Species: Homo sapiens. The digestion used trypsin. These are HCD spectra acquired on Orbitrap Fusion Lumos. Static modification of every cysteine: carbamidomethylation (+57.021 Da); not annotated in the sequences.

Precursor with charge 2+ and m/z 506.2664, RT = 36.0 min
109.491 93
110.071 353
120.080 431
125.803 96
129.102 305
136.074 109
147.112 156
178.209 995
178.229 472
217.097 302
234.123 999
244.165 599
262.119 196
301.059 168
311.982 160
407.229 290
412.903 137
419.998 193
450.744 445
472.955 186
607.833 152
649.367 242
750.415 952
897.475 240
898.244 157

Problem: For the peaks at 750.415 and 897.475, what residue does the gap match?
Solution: The gap equals 147.060 and corresponds to phenylalanine (F), which has a residue mass of 147.068.

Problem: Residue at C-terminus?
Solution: K (lysine).

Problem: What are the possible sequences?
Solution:
#1 NFTK(gg)YPK (high)

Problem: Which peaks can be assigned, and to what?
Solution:
  120.080 imm F
  129.102 y1-H2O+
  136.074 imm Y
  147.112 y1+
  234.123 a2+
  244.165 y2+
  262.119 b2+
  407.229 y3+
  649.367 y4+
  750.415 y5+
  897.475 y6+

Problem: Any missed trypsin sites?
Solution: Count: 0.

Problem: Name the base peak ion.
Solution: The m/z 234.123 peak is a2+, meaning the first 2 residues (NF), charge 1+, minus CO.

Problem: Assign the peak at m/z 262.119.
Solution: Ion: b2+. m/z: 262.119. Corresponds to the first 2 residues (NF), charge 1+.

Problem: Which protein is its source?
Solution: Poly [ADP-ribose] polymerase 1 (PARP1, P09874), residues 630 to 636.